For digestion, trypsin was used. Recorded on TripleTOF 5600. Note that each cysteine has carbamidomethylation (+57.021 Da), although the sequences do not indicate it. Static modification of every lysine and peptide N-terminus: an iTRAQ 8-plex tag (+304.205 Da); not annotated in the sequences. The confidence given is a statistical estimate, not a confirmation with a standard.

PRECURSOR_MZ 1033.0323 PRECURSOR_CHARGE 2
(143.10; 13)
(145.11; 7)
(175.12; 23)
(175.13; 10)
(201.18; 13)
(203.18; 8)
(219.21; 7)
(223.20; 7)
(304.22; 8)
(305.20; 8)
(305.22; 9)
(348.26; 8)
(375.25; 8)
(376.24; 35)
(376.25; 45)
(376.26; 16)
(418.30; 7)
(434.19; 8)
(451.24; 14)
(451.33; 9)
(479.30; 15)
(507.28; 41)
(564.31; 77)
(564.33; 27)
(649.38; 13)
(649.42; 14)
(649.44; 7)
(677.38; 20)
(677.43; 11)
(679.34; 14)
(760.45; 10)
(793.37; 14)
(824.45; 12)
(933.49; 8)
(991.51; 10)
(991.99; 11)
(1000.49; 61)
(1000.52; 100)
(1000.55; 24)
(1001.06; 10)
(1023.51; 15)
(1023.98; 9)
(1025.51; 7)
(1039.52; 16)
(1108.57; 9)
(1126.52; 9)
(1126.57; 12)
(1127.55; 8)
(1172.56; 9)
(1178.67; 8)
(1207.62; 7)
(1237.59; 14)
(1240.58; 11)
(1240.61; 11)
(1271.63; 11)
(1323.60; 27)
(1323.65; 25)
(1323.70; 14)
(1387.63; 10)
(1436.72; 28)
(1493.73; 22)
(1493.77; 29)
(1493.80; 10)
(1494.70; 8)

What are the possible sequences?
#1 AMSIMNSFVTDIFER - 0.90

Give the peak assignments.
y1 (175.12) | y3 (451.24) | y4 (564.31) | y5 (679.34) | b1 (376.25) | b2 (507.28) | b7 (1039.52) | a1 (348.26) | a2 (479.30)